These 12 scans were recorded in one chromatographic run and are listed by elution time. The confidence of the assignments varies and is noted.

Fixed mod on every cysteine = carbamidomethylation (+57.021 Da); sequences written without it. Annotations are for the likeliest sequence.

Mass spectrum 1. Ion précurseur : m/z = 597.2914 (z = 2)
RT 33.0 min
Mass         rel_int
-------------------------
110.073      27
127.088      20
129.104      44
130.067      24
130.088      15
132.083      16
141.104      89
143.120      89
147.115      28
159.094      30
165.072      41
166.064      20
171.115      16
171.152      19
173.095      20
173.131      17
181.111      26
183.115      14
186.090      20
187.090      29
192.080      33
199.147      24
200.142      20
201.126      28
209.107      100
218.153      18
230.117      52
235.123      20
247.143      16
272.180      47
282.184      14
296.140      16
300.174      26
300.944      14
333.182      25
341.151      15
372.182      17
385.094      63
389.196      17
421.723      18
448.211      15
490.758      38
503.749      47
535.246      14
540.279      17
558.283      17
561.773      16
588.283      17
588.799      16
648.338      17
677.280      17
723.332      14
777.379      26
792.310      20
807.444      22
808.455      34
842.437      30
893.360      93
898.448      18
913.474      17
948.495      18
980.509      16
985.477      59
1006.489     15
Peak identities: 110.073: imm(H); 129.104: y1-H2O; 130.088: y1-NH3; 147.115: y1; 181.111: a2; 200.142: y2-H2O; 201.126: y2-NH3; 209.107: b2; 218.153: y2; 296.140: b3; 561.773: y9²⁺; 588.283: p-H2O²⁺; 898.448: y7; 985.477: y8
Peptide matches:
* AHSFEFQEAK 0.99
Precursor mass error: +14.2 ppm
Intensity explained: 24%
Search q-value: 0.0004
From protein: Chromosome partition protein Smc (smc, A0AAW8R7D9)
Protein positions: 752-761

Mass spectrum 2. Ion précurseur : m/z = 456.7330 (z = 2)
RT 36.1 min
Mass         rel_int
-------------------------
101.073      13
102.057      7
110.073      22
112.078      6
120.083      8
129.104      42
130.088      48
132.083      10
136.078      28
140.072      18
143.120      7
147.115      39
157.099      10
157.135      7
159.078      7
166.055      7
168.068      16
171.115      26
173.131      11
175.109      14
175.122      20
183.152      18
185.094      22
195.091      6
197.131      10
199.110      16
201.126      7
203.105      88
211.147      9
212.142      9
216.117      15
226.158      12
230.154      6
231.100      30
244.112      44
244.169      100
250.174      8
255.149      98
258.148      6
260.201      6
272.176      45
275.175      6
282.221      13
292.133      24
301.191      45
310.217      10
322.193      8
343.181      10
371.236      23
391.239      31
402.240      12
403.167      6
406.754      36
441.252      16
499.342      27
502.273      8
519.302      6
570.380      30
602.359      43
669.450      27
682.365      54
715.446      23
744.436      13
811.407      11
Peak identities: 101.073: imm(Q); 102.057: imm(E); 120.083: imm(F); 129.104: y1-H2O; 130.088: y1-NH3; 136.078: imm(Y); 147.115: y1; 203.105: a2; 226.158: y2-H2O; 231.100: b2; 244.169: y2; 391.239: y3; 502.273: y4-NH3; 519.302: y4; 682.365: y5; 811.407: y6
Peptide matches:
* TEYQFPK 0.99
Precursor mass error: +13.8 ppm
Intensity explained: 37%
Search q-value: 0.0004
Another precursor seems to contribute: TPISITPGK (2+), giving 199.110: b2; 301.191: y3; 402.240: y4; 602.359: y6; 715.446: y7

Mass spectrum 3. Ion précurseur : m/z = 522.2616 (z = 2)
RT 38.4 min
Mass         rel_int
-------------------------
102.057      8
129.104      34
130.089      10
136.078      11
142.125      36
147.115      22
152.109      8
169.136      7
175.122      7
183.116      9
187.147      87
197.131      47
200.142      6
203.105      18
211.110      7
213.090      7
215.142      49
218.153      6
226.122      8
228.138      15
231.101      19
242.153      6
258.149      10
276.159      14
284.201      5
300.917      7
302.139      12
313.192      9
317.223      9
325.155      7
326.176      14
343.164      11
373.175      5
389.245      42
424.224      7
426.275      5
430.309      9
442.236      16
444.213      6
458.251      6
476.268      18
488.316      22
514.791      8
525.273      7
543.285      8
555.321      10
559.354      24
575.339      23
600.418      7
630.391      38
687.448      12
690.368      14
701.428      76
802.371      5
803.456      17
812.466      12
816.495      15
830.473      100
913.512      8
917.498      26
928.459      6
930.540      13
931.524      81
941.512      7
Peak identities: 130.089: y1-NH3; 136.078: imm(Y); 147.115: y1; 242.153: b2; 802.371: y6
Peptide matches:
* QLDYDYVK 0.70

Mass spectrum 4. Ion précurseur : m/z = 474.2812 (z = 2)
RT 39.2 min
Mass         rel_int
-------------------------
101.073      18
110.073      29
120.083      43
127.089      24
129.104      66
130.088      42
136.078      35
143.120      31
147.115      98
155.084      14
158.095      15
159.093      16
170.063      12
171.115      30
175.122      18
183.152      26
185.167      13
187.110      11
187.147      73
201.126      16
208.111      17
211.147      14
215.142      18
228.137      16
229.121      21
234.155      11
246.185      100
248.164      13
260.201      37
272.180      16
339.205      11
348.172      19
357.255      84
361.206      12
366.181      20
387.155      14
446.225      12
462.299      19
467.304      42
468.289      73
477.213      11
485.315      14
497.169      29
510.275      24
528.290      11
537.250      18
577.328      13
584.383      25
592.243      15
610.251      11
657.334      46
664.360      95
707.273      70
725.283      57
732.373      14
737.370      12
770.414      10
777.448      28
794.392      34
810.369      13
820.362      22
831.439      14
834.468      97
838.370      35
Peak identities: 129.104: y1-H2O; 130.088: y1-NH3; 143.120: a2; 147.115: y1; 171.115: b2; 260.201: y2; 462.299: y4; 577.328: y5; 664.360: y6; 777.448: y7; 834.468: y8
Peptide matches:
* LGISDTTIK 0.99
Precursor mass error: +15.1 ppm
Intensity explained: 29%
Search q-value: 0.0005
Another precursor seems to contribute: EVHEDDLVQPLK (3+), giving 229.121: b2; 357.255: y3; 366.181: b3; 485.315: y4; 584.383: y5; 610.251: b5; 725.283: b6; 838.370: b7

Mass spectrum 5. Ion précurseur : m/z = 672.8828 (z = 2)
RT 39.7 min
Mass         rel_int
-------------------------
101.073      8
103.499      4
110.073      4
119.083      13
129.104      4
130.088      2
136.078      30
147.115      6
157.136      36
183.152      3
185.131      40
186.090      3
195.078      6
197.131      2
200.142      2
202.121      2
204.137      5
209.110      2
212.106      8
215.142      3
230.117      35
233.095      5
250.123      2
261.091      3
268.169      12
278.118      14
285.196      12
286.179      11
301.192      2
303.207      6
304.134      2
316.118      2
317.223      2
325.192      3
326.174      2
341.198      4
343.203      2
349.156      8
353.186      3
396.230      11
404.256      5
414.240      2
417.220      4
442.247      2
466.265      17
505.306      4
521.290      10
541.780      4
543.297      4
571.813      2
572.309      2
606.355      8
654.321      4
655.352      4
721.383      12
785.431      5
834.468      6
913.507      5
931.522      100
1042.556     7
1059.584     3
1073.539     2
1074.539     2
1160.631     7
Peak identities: 101.073: imm(Q); 129.104: y1-H2O; 130.088: y1-NH3; 147.115: y1; 157.136: a2; 185.131: b2; 197.131: LT-H2O internal; 202.121: TQ-CO internal; 212.106: TQ-H2O internal; 215.142: LT internal; 230.117: TQ internal; 268.169: b3-H2O; 286.179: b3; 317.223: y3; 325.192: LTQ-H2O internal; 326.174: PID internal; 343.203: LTQ internal; 396.230: b4-H2O; 404.256: y4; 414.240: b4; 466.265: y9²⁺; 505.306: y5; 521.290: y10-H2O²⁺; 571.813: y11-H2O²⁺; 572.309: y11-NH3²⁺; 606.355: y6; 721.383: y7; 834.468: y8; 913.507: y9-H2O; 931.522: y9; 1042.556: y10-NH3; 1059.584: y10; 1160.631: y11
Peptide matches:
* ALTQPIDTTSGIK 0.99
Precursor mass error: +15.9 ppm
Intensity explained: 70%
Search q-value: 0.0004
From protein: SGNH/GDSL hydrolase family protein (CKN69_02015, A0A2R7ZZ17)
Protein positions: 269-281

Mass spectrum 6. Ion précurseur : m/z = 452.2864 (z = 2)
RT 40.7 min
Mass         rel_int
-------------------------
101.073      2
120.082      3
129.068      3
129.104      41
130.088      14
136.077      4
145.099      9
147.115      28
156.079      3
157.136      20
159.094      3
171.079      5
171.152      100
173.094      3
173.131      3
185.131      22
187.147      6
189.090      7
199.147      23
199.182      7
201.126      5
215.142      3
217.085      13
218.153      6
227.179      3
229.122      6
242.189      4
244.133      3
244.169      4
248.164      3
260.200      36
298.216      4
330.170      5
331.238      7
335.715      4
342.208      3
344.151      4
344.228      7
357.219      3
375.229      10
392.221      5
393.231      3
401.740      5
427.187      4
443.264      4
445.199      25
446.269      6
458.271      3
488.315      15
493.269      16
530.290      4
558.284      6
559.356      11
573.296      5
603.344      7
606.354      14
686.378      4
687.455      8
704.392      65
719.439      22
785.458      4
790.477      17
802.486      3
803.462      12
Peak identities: 129.104: y1-H2O; 130.088: y1-NH3; 147.115: y1; 157.136: a2; 185.131: b2; 248.164: y2; 298.216: b3; 392.221: y4; 493.269: y5; 606.354: y6; 719.439: y7; 790.477: y8
Peptide matches:
* IALLTGSTK 0.99
Precursor mass error: +16.1 ppm
Intensity explained: 29%
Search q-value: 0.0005
Another precursor seems to contribute: VVTDLDLK (2+), giving 199.147: b2; 260.200: y2; 375.229: y3; 488.315: y4; 603.344: y5; 704.392: y6; 803.462: y7

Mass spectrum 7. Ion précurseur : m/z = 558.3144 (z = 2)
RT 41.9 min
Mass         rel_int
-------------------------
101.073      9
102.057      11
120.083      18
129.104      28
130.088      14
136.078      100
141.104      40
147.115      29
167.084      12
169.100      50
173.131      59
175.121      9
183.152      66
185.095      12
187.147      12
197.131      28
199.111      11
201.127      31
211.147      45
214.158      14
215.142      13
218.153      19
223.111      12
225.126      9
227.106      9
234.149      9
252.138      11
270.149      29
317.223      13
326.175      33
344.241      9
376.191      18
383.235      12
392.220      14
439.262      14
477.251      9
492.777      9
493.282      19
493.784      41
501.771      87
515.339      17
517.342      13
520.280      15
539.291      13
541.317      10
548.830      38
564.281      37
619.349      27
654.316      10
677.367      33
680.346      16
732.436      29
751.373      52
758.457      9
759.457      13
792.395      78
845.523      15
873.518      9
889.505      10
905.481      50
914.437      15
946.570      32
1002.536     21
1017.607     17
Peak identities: 175.121: y1; 183.152: a2; 211.147: b2; 326.175: PLD internal; 439.262: b4; 477.251: y4; 501.771: y9²⁺; 564.281: y5; 677.367: y6; 792.395: y7; 905.481: y8; 1002.536: y9
Peptide matches:
* IPLDLSTNSR 0.99
Precursor mass error: +14.3 ppm
Intensity explained: 31%
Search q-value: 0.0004
From protein: Aminotransferase (CKN69_11920, A0A7Z8CWD9)
Protein positions: 183-192

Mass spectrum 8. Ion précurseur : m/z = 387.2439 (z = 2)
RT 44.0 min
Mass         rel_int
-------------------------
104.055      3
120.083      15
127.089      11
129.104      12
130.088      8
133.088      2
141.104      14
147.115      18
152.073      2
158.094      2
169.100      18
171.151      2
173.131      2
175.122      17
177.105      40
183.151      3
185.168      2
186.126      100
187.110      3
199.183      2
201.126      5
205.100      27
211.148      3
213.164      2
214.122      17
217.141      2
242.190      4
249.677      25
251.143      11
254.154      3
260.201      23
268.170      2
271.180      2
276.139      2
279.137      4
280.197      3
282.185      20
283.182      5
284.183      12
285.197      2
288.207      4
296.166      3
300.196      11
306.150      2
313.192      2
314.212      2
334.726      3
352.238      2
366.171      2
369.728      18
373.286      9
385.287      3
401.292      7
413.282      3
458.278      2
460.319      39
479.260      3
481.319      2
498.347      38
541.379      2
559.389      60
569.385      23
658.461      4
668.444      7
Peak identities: 120.083: imm(F); 158.094: y1-NH3; 175.122: y1; 177.105: a2; 205.100: b2; 249.677: y4²⁺; 271.180: y2-NH3; 276.139: b3; 282.185: API internal; 285.197: y5²⁺; 288.207: y2; 401.292: y3; 481.319: y4-NH3; 498.347: y4; 569.385: y5
Peptide matches:
* GFAPIIR 0.98
Precursor mass error: +17.7 ppm
Intensity explained: 32%
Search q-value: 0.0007

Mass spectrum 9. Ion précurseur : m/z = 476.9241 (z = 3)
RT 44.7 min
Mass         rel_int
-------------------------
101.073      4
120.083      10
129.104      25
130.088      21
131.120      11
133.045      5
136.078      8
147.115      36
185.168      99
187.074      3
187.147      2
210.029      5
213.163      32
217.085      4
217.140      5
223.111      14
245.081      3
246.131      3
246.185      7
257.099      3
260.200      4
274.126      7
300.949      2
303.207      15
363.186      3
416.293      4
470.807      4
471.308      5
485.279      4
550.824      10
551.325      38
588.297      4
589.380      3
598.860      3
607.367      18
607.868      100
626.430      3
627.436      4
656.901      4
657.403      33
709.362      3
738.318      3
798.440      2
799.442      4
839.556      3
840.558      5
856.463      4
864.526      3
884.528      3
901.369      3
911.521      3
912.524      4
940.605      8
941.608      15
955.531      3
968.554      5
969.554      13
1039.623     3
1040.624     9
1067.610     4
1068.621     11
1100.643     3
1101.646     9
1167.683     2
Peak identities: 120.083: imm(F); 130.088: y1-NH3; 136.078: imm(Y); 147.115: y1; 187.147: y3²⁺; 260.200: y2; 274.126: b5-H2O²⁺
Peptide matches:
* KSYGEQFDTLLK 0.90
Precursor mass error: +14.6 ppm
Intensity explained: 13%
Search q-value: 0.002
From protein: Foldase protein PrsA (prsA, A0AAW8RA13)
Protein positions: 82-93

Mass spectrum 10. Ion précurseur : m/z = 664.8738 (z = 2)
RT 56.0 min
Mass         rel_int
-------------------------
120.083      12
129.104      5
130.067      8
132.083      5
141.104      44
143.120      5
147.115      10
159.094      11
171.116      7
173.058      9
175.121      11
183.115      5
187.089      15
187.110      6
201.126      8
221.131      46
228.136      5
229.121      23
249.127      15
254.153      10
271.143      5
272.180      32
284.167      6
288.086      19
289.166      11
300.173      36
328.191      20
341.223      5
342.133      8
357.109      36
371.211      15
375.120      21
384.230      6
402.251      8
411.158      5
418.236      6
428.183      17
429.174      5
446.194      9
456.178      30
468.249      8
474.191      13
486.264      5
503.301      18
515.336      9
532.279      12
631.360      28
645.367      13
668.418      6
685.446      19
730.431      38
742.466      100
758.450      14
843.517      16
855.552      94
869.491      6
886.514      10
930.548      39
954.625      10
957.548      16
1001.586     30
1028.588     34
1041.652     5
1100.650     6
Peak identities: 173.058: b2; 175.121: y1; 228.136: IGG internal; 288.086: b3; 289.166: y2; 341.223: LIN internal; 357.109: b4-H2O; 375.120: b4; 402.251: y3; 446.194: a5; 456.178: b5-H2O; 474.191: b5; 515.336: y4; 668.418: y6-NH3; 685.446: y6; 742.466: y7; 855.552: y8; 954.625: y9; 1041.652: y10
Peptide matches:
* DGDSVIGGLLINR 0.99
Precursor mass error: +17.6 ppm
Intensity explained: 38%
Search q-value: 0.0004
From protein: DNA topoisomerase 4 subunit A (parC, A0AAW8RC34)
Protein positions: 695-707
Another precursor seems to contribute: LWAAQLINAAEK (2+), giving 147.115: y1; 300.173: b2; 371.211: b3; 418.236: y4; 532.279: y5; 645.367: y6; 758.450: y7; 886.514: y8; 957.548: y9; 1028.588: y10

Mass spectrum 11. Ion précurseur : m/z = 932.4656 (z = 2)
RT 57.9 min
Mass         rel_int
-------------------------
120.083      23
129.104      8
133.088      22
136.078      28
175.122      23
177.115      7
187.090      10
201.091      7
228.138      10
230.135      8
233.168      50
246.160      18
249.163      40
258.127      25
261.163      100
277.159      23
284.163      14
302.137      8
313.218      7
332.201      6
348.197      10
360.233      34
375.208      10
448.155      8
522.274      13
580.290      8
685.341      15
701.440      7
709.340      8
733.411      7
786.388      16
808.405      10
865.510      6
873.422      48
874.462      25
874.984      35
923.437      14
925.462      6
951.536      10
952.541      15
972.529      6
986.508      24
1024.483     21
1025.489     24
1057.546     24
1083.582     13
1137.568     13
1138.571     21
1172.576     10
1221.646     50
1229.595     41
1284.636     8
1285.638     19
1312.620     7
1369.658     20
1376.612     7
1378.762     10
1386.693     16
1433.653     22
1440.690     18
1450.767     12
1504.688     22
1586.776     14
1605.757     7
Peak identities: 120.083: imm(F); 136.078: imm(Y); 175.122: y1; 201.091: EA internal; 228.138: VAG internal; 233.168: a2; 246.160: y2; 261.163: b2; 360.233: b3; 522.274: y4; 685.341: y5; 786.388: y6; 873.422: y7; 986.508: y8; 1057.546: y9; 1172.576: y10; 1229.595: y11; 1369.658: y13-CH4SO; 1433.653: y13; 1440.690: y14-CH4SO; 1504.688: y14
Peptide matches:
* FLVAGM[+15.9949]GDALSTYFEAR 0.99
Precursor mass error: +15.7 ppm
Intensity explained: 49%
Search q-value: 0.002
Another precursor seems to contribute: YIAETFLTDVEQYNR (2+), giving 277.159: b2; 348.197: b3; 580.290: y4; 709.340: y5; 808.405: y6; 923.437: y7; 1024.483: y8; 1137.568: y9; 1284.636: y10

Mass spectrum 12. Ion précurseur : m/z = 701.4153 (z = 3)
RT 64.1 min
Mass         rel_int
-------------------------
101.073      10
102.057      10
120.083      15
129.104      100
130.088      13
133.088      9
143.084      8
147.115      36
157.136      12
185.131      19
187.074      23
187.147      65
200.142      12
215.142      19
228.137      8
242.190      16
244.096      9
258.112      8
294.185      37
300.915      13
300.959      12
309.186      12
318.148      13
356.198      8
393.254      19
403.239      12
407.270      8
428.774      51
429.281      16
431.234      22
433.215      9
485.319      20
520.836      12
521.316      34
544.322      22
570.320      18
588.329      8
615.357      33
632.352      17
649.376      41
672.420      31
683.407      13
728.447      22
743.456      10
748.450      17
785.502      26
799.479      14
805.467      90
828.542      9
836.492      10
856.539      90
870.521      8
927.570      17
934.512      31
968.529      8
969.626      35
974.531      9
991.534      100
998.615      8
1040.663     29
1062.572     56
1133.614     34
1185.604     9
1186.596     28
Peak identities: 101.073: imm(Q); 102.057: imm(E); 120.083: imm(F); 129.104: y1-H2O; 130.088: y1-NH3; 143.084: AA internal; 147.115: y1; 157.136: IA-CO internal; 185.131: IA internal; 187.074: GE internal; 200.142: VQ-CO internal; 228.137: VQ internal; 242.190: b2; 244.096: GEG internal; 258.112: AGE internal; 294.185: y2; 318.148: PYG internal; 356.198: QNL internal; 393.254: b7²⁺; 403.239: y7²⁺; 407.270: y3; 428.774: b8²⁺; 431.234: IPYG internal; 485.319: b9²⁺; 520.836: b10²⁺; 521.316: y4; 544.322: PYGII internal; 615.357: PYGIIA internal; 632.352: y5-NH3; 649.376: y5; 672.420: b6; 748.450: y6; 785.502: b7; 805.467: y7; 828.542: a8; 856.539: b8; 934.512: y8; 969.626: b9; 991.534: y9; 1040.663: b10; 1062.572: y10; 1133.614: y11
Peptide matches:
* KIPYGIIAIAAGEGVQNLFK 0.99
Precursor mass error: +14.5 ppm
Intensity explained: 78%
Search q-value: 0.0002
From protein: DhaL domain-containing protein (CKN69_10815, A0A2R8A0M3)
Protein positions: 339-358

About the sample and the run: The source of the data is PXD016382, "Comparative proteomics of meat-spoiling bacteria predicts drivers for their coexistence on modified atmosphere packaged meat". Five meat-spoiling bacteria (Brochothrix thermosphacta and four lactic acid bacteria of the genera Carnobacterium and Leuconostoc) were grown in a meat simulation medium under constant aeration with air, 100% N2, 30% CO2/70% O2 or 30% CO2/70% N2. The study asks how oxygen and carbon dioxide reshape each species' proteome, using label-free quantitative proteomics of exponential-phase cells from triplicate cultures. Experimental condition: material: bacterial cells; medium: meat simulation medium; time: exponential growth phase. Protein digestion was performed with trypsin. Fragment spectra were generated by HCD and measured on Q Exactive HF-X.